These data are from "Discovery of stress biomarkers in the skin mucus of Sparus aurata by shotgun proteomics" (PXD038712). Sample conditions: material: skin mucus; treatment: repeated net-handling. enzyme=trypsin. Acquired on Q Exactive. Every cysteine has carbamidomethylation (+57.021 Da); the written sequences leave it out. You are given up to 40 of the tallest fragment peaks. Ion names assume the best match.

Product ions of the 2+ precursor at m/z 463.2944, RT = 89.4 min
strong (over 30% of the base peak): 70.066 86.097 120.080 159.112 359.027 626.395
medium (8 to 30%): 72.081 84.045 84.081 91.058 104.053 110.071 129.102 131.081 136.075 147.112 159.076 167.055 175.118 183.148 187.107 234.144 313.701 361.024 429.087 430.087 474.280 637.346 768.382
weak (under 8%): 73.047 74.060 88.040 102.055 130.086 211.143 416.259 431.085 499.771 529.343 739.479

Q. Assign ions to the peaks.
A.
y1 +R 175.118
y3 +LQ 416.259
y4 +L 529.343
y5 +P 626.395
y5++ 313.701
y6 +L 739.479
b2 +SV 187.107
a2 159.112
internal LP-CO 183.148
internal LP 211.143
Imm-P 70.066
Imm-V 72.081
Imm-Q-NH3 84.045
Imm-L/I 86.097

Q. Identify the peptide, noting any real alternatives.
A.
- SVLPLLQR [firm]